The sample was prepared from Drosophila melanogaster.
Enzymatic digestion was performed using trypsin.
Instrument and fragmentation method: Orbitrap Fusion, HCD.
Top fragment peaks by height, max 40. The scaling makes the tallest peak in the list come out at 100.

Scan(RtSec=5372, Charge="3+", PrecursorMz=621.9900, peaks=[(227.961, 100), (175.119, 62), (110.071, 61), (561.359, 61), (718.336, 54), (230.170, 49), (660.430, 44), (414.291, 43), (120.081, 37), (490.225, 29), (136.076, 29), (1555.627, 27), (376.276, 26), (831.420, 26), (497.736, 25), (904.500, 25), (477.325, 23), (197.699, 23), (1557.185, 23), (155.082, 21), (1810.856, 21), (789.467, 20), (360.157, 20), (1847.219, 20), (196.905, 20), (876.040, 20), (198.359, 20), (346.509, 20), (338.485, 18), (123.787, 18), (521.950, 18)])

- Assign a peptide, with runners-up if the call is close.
    [+229.1629]-LAFVEDELEVAEDR: 0.99

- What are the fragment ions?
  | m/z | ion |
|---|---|
| 120.08 | Imm-F |
| 175.12 | y1 |
| 230.17 | tag ion |
| 414.29 | b2 |
| 490.23 | y4 |
| 561.36 | b3 |
| 660.43 | b4 |
| 718.34 | y6 |
| 789.47 | b5 |
| 831.42 | y7 |
| 904.50 | b6 |

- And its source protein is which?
  Tropomyosin-2 (Tm2, P09491), residues 169 to 182.

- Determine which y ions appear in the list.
  y1, y4, y6 and y7.

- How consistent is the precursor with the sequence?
  Theoretical m/z 621.9894; mass error +0.9 ppm.